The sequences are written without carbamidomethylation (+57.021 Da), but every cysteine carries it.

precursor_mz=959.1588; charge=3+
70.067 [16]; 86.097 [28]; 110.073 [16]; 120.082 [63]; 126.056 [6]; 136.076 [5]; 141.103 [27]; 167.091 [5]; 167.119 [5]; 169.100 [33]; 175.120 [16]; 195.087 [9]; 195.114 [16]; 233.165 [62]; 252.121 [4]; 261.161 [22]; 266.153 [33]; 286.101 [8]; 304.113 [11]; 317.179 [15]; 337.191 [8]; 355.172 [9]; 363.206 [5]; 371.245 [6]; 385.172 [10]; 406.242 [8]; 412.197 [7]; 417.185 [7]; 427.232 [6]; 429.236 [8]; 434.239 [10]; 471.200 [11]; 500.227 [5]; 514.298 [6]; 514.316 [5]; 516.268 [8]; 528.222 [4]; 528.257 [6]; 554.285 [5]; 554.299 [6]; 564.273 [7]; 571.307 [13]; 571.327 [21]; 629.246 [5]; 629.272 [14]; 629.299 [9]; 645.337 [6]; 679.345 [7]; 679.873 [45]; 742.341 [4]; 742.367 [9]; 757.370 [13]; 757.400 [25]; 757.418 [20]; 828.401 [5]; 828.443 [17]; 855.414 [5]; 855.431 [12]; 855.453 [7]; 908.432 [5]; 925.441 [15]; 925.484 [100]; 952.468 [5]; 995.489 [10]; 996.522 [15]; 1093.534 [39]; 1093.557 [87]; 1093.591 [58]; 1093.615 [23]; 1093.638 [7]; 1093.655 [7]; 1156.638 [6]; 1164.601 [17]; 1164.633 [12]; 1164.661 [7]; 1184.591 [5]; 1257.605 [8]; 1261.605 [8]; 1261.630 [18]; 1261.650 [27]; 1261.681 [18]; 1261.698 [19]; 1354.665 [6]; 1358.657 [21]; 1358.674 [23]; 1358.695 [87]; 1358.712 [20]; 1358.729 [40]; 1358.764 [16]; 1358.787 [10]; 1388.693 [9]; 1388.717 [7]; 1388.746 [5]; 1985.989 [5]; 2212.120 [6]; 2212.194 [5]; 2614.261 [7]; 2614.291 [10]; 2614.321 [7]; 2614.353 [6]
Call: FLSDTVLLTGHGFEPPAPAPAWGPLER (99%)
Modified residues: none; Formula: C135H199N33O37; Calculated mass: 2874.4705 Da; Matched intensity: 45%; Backbone bonds with an ion: 14 of 26; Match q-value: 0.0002; Precursor neutral mass: 2874.455 Da; Residues whose order the peaks leave open: F1-L2, S3-T5, V6-F13, P24-E26
Annotation: [(70.067, "immonium P"), (86.097, "immonium L/I"), (110.073, "immonium H"), (120.082, "immonium F"), (175.120, "y1"), (233.165, "a2"), (261.161, "b2"), (266.153, "int(PPA)"), (304.113, "int(SDT)"), (337.191, "int(PAPA)"), (363.206, "int(PPAP)"), (412.197, "int(PAWG)"), (429.236, "int(DTVL)"), (434.239, "int(PPAPA)"), (471.200, "int(HGFE)"), (514.298, "y4"), (554.299, "y5-NH3"), (564.273, "b5"), (571.327, "y5"), (645.337, "b6-H2O"), (679.873, "y13++"), (757.400, "y6"), (828.443, "y7"), (925.484, "y8"), (996.522, "y9"), (1093.591, "y10"), (1156.638, "y22++"), (1164.601, "y11"), (1261.681, "y12"), (1358.729, "y13"), (1388.717, "b13")]

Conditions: Origin (species): Streptomyces globisporus. Streptomyces isolates from the rhizosphere of wild medicinal plants are screened for novel bioactive compounds, with shotgun proteomics used to support discovery and characterization. Isolates were grown in ISP-4 broth for three days and their intracellular proteins were profiled. Sample conditions: material: mycelium; setting: rhizosphere isolate of wild medicinal plants; medium: ISP-4 broth; time: 3 days growth; extract: intracellular proteins, tryptic digest. Proteins were cut into peptides with trypsin. The spectra were recorded on TripleTOF 5600.